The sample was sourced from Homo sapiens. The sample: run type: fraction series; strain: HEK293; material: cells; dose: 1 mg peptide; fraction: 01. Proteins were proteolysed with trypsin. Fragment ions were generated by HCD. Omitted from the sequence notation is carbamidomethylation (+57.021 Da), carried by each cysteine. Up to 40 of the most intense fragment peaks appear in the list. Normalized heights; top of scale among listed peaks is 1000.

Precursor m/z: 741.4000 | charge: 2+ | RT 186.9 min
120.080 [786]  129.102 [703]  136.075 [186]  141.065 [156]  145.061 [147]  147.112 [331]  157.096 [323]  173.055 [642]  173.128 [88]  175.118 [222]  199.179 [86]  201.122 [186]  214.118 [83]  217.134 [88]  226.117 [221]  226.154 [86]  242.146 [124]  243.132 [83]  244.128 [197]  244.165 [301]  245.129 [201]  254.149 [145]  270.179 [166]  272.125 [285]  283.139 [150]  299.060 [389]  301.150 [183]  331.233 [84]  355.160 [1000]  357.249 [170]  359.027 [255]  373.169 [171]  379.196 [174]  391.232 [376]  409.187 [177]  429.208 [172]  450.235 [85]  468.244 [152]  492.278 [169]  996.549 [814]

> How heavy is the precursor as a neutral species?
1480.785 Da; that is (m/z − 1.00728) times 2.

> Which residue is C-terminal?
Lysine, K.

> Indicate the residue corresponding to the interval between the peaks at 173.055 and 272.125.
Here the gap is 99.070, a match for valine (V) with its residue mass of 99.068.

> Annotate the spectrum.
147.112 y1, 391.232 y3, 492.278 y4, 996.549 y8, 173.055 b1, 272.125 b2, 373.169 b3, 129.102 y1-H2O, 355.160 b3-H2O, 468.244 b4-H2O, 145.061 a1, 244.128 a2, 173.128 int. VT-CO, 201.122 int. VT, 217.134 int. PF-CO, 245.129 int. PF, 120.080 imm F

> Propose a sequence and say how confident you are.
[+43.0058]-EVTLPFLFTPFK - 0.98